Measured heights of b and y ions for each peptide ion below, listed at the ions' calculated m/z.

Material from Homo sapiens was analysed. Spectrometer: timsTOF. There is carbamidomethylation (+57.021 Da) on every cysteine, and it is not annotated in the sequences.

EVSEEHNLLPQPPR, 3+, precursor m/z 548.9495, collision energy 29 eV
297.672 | 562 [y5++];
356.151 | 273 [b6++];
369.224 | 999 [y3];
497.283 | 463 [y4];
536.307 | 536 [y9++];
594.336 | 988 [y5];
707.420 | 384 [y6];
708.865 | 463 [y12++];
758.399 | 599 [y13++];
820.504 | 626 [y7];
825.337 | 331 [b7];
934.547 | 273 [y8];
938.421 | 741 [b8];
1051.505 | 421 [b9]

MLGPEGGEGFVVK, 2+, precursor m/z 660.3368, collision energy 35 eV
245.132 | 829 [b2];
246.181 | 347 [y2];
302.153 | 693 [b3];
345.250 | 571 [y3];
492.318 | 428 [y4];
528.249 | 265 [b5];
549.340 | 999 [y5];
735.404 | 612 [y7];
792.425 | 544 [y8];
828.356 | 163 [b9];
921.468 | 449 [y9];
975.424 | 700 [b10];
1018.520 | 775 [y10];
1074.492 | 482 [b11];
1075.542 | 809 [y11];
1173.561 | 190 [b12];
1188.626 | 442 [y12]

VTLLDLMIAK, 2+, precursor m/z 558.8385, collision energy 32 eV
218.150 | 420 [y2];
331.234 | 282 [y3];
427.292 | 147 [b4];
462.274 | 253 [y4];
575.359 | 352 [y5];
690.385 | 522 [y6];
803.470 | 999 [y7];
916.554 | 567 [y8];
1017.601 | 647 [y9]

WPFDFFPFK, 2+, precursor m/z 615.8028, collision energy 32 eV
284.139 | 999 [b2];
294.181 | 947 [y2];
391.234 | 508 [y3];
431.208 | 284 [b3];
693.303 | 439 [b5];
800.398 | 362 [y6]

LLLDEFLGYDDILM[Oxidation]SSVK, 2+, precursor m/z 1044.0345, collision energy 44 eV
455.286 | 841 [b4];
567.281 | 990 [y5];
584.329 | 456 [b5];
680.365 | 692 [y6];
731.397 | 683 [b6];
844.482 | 754 [b7];
901.503 | 999 [b8];
908.476 | 570 [y8];
1023.503 | 272 [y9];
1064.566 | 526 [b9];
1179.593 | 806 [b10];
1186.566 | 552 [y10];
1243.588 | 587 [y11];
1356.672 | 324 [y12];
1520.788 | 639 [b13]

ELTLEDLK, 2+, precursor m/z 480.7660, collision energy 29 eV
243.134 | 478 [b2];
260.197 | 650 [y2];
344.182 | 289 [b3];
375.224 | 482 [y3];
504.266 | 495 [y4];
617.350 | 146 [y5];
718.398 | 999 [y6];
831.482 | 215 [y7]